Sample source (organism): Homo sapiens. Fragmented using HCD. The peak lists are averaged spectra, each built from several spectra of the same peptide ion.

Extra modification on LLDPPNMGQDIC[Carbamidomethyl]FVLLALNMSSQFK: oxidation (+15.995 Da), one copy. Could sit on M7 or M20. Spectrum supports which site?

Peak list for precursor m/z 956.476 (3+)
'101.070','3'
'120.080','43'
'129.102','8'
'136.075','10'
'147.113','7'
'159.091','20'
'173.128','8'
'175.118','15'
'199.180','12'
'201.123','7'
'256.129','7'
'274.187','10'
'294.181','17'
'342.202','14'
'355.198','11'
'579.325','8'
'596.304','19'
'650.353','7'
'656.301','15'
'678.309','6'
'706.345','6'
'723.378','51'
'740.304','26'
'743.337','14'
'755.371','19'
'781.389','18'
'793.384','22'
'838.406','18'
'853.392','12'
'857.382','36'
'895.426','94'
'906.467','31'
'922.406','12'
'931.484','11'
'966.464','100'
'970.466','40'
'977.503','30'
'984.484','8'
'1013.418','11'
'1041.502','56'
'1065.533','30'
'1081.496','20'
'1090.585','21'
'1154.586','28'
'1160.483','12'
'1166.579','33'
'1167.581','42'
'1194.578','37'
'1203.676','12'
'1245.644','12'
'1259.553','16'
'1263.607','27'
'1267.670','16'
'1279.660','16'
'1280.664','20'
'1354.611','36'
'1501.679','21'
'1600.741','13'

M20 bears the modification, and the peptide is LLDPPNMGQDIC[Carbamidomethyl]FVLLALNM[Oxidation]SSQFK. Looking at b9 at 966.464, y8 at 970.466 and y9 at 1041.502, the match is with M20, not with M7.

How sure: 99%
Identified fragments: 101.070 Q immonium, 120.080 F immonium, 129.102 y1-H2O, 147.113 y1, 199.180 a2, 294.181 y2, 342.202 b3, 596.304 y5, 650.353 b6, 743.337 y6, 781.389 b7, 793.384 y7-CH4SO, 838.406 b8, 857.382 y7, 906.467 y8-CH4SO, 966.464 b9, 970.466 y8, 977.503 y9-CH4SO, 1041.502 y9, 1081.496 b10, 1090.585 y10-CH4SO, 1154.586 y10, 1166.579 a11, 1167.581 a11 isotope, 1194.578 b11, 1203.676 y11-CH4SO, 1263.607 y22++, 1267.670 y11, 1354.611 b12, 1501.679 b13, 1600.741 b14